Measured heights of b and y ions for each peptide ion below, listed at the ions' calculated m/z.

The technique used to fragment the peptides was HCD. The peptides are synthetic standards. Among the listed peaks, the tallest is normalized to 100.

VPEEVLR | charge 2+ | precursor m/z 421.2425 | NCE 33
175.119 70 y1
197.128 2 b2
288.203 100 y2
326.171 2 b3
387.271 96 y3

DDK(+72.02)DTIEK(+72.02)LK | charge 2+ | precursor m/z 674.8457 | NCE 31
147.113 100 y1
231.061 9 b2
260.197 99 y2
431.177 79 b3
460.313 29 y3
546.204 15 b4
589.356 65 y4
647.252 7 b5
702.440 35 y5
760.336 3 b6
803.487 40 y6
918.514 87 y7
1118.630 15 y8